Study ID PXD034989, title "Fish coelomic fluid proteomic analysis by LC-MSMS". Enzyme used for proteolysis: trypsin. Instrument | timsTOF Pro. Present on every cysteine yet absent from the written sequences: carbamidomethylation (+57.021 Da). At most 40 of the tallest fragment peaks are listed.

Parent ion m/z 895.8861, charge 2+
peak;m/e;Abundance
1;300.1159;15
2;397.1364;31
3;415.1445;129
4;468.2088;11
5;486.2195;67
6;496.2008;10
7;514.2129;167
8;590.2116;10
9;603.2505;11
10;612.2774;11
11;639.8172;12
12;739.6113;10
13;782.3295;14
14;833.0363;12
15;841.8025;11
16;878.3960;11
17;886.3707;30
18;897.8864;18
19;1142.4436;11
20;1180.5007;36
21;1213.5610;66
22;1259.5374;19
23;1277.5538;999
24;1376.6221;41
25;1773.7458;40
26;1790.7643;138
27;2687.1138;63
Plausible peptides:
1. DPSDVPPENENFM[+15.9949]QR (0.90)
Mods: oxidation on M13 | Mass error: -0.0 ppm | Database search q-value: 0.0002
Explained peaks: 300.12 = b3, 397.14 = b4-18, 415.14 = b4, 486.22 = a5, 496.20 = b5-18, 514.21 = b5, 1180.50 = y9, 1213.56 = y10-64, 1259.54 = y10-18, 1277.55 = y10, 1376.62 = y11, 1790.76 = precursor